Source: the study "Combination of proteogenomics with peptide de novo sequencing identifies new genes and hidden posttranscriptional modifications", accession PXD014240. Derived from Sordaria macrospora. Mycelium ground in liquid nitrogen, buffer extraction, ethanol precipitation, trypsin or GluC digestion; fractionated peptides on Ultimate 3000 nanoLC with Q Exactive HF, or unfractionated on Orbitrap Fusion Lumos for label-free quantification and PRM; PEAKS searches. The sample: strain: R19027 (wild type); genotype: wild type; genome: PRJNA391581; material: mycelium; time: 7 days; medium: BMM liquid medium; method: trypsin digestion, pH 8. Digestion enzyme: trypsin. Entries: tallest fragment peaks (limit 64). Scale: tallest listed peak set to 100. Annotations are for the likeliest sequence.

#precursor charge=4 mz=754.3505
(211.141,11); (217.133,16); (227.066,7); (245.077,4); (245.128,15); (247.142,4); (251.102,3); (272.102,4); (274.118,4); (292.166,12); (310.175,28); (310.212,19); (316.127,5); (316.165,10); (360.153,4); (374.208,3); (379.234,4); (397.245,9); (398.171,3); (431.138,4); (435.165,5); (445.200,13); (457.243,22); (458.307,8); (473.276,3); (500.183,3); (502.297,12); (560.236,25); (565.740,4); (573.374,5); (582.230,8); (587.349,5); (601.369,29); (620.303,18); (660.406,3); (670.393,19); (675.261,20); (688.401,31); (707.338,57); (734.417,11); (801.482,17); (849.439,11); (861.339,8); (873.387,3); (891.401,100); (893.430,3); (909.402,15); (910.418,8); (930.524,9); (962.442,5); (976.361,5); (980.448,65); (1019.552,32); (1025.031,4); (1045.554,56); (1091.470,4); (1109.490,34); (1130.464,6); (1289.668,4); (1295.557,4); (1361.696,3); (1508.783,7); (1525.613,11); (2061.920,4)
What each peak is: 310.175 (y2), 457.243 (y3), 620.303 (y4), 707.338 (y5), 909.402 (y6), 980.448 (y7), 1109.490 (y8), 1295.557 (y9), 1525.613 (y11), 292.166 (b2), 502.297 (b4), 601.369 (b5), 688.401 (b6), 801.482 (b7), 930.524 (b8), 1045.554 (b9), 1289.668 (b11), 891.401 (y6-H2O), 962.442 (y7-H2O), 1091.470 (y8-H2O), 670.393 (b6-H2O), 573.374 (a5), 660.406 (a6), 217.133 (PF-CO internal), 227.066 (ED-H2O internal), 245.077 (ED internal), 245.128 (PF internal), 251.102 (SY internal), 274.118 (AW[Oxidation] internal), 310.212 (PIV internal), 316.127 (WE internal), 316.165 (PFA internal), 360.153 (DPF internal), 374.208 (YPI internal), 397.245 (PIVS internal), 398.171 (SYF internal), 431.138 (AEDD internal), 473.276 (YPIV internal), 560.236 (PFAED internal), 675.261 (PFAEDD internal)
Peptide: KYPIVSIEDPFAEDDWEAW[Oxidation]SYFYK
Probability correct: 75%
Observed mass: 3013.373 Da